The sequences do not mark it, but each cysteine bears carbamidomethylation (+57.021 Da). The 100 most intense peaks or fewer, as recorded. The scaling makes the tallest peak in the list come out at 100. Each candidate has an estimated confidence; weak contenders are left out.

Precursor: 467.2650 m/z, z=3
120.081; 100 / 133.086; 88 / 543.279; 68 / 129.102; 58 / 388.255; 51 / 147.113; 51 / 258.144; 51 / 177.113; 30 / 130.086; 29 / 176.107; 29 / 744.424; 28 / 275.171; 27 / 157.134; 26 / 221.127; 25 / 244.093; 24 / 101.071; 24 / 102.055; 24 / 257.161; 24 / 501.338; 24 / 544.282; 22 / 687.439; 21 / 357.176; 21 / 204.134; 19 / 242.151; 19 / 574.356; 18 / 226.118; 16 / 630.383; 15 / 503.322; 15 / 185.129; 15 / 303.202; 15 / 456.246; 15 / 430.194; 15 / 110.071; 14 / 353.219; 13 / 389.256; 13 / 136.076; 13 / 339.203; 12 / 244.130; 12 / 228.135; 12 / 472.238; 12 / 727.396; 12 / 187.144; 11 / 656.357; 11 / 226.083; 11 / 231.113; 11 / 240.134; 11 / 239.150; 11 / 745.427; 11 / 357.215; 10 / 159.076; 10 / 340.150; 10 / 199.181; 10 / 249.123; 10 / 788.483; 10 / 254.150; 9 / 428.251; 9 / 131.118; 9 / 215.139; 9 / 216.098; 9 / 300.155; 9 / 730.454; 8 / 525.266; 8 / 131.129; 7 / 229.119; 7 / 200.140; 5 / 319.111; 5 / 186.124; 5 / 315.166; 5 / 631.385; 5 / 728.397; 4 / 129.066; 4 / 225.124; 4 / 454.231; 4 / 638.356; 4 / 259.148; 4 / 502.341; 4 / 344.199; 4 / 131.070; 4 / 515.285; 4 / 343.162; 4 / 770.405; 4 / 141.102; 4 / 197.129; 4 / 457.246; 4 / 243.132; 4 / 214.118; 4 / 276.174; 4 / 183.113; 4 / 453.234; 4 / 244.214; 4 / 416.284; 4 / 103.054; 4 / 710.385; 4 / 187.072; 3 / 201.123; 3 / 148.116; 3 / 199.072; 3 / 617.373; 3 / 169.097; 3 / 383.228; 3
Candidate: DKIDALNELLQK - 0.99
Calculated mass: 1398.7718 Da | Mass error: +0.9 ppm | Bond coverage: 10 of 11 | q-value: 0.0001
Interpreted peaks: 101.071 (Imm-Q); 102.055 (Imm-E); 129.102 (y1-H2O); 130.086 (y1-NH3); 147.113 (y1); 148.116 (y1 iso1); 226.118 (b2-H2O); 244.130 (b2); 257.161 (y2-H2O); 258.144 (y2-NH3); 259.148 (y2-NH3 iso1); 275.171 (y2); 276.174 (y2 iso1); 300.155 (int. IDA); 339.203 (b3-H2O); 357.176 (int. LNE); 357.215 (b3); 388.255 (y3); 389.256 (y3 iso1); 428.251 (int. KIDA); 454.231 (b4-H2O); 472.238 (b4); 501.338 (y4); 502.341 (y4 iso1); 515.285 (a5); 525.266 (b5-H2O); 543.279 (b5); 544.282 (b5 iso1); 630.383 (y5); 631.385 (y5 iso1); 638.356 (b6-H2O); 656.357 (b6); 727.396 (y6-NH3); 728.397 (y6-NH3 iso1); 744.424 (y6); 745.427 (y6 iso1); 770.405 (b7)

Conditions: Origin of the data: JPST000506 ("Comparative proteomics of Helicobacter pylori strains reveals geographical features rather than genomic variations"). Experimental condition: organism: Helicobacter pylori. Digestion: trypsin.